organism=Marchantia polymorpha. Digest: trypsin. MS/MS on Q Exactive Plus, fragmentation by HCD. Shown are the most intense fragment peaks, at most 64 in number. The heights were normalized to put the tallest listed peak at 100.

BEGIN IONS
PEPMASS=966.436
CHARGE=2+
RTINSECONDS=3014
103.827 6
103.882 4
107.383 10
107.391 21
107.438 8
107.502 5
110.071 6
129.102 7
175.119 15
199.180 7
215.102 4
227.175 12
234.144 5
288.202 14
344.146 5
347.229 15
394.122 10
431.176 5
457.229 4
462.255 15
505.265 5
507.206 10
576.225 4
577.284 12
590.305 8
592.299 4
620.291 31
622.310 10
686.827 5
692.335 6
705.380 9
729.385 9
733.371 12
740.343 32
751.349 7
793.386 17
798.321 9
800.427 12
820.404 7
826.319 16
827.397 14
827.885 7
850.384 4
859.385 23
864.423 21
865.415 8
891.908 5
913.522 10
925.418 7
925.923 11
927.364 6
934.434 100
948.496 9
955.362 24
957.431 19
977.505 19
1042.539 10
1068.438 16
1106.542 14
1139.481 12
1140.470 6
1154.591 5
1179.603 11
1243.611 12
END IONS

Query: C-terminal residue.
Residue: arginine (R).

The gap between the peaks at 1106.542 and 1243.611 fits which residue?
Taking the difference yields 137.069, in agreement with histidine (H), residue mass 137.059.

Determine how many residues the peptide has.
A total of 16 residues.

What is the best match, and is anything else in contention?
VDTDEEHELATQM[Oxidation]EIR - 99%

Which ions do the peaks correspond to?
110.071 -> Imm-H | 175.119 -> y1 | 215.102 -> b2 | 288.202 -> y2 | 431.176 -> b4 | 590.305 -> y10-CH4SO(2+) | 622.310 -> y10(2+) | 686.827 -> y11(2+) | 692.335 -> y5 | 729.385 -> y6-CH4SO | 751.349 -> y12(2+) | 793.386 -> y6 | 798.321 -> a7 | 800.427 -> y7-CH4SO | 826.319 -> b7 | 850.384 -> y14-H2O(2+) | 859.385 -> y14(2+) | 864.423 -> y7 | 927.364 -> a8 | 934.434 -> parent-CH4SO(2+) | 955.362 -> b8 | 957.431 -> parent-H2O(2+) | 977.505 -> y8 | 1068.438 -> b9 | 1106.542 -> y9 | 1139.481 -> b10 | 1179.603 -> y10-CH4SO | 1243.611 -> y10

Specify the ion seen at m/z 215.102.
At m/z 215.102 the ion is b2, which denotes the first 2 residues (VD), charge 1+.

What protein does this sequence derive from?
Thioredoxin domain-containing protein (AXG93_150s1000, A0A176WEU0), residues 156 to 171; it is shared, with other genes numbering 1.